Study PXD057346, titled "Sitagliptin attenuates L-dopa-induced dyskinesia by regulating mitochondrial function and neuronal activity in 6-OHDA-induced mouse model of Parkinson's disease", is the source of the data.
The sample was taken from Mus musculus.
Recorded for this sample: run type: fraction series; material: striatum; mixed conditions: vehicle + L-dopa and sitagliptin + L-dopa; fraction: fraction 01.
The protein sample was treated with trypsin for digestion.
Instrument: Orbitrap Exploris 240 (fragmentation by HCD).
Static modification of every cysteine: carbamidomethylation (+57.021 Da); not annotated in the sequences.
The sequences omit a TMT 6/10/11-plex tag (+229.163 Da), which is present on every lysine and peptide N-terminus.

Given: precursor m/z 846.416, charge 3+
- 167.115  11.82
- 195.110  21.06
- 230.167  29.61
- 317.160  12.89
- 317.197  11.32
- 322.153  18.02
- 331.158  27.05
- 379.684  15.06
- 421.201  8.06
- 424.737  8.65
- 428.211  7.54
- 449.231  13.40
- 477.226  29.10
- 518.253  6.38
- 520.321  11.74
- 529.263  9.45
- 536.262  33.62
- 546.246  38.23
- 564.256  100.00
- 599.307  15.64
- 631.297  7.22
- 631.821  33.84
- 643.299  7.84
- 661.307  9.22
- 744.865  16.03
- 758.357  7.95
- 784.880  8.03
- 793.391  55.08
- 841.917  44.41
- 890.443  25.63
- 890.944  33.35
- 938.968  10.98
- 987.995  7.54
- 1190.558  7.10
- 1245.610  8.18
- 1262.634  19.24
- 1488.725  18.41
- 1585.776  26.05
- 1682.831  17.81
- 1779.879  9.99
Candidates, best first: {"SCSPPPPPPEPTSEGRDSGK": "99%"}
Mods: only the fixed ones
Calculated mass: 2536.2633 Da
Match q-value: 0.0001
From protein: Breast carcinoma-amplified sequence 1 homolog (Bcas1, Q80YN3)
Position in protein: 388-407
Species: Mus musculus
Neutral mass: 2536.226 Da
Stretches of unproven order: P9-E10, P11-E14, G15-D17, S18-K20
Fragment assignments: 520.321 is y3 | 424.737 is y6++ | 1262.634 is y10 | 631.821 is y10++ | 1488.725 is y12 | 744.865 is y12++ | 1585.776 is y13 | 793.391 is y13++ | 1682.831 is y14 | 841.917 is y14++ | 1779.879 is y15 | 890.443 is y15++ | 938.968 is y16++ | 317.197 is b1 | 477.226 is b2 | 564.256 is b3 | 661.307 is b4 | 758.357 is b5 | 1245.610 is y10-NH3 | 784.880 is y13-NH3++ | 546.246 is b3-H2O | 643.299 is b4-H2O | 449.231 is a2 | 536.262 is a3 | 167.115 is int(PP-CO) | 195.110 is int(PP) | 421.201 is int(PPPE) | 518.253 is int(PPPPE) | 230.167 is whole tag | 890.944 is y15++ 13C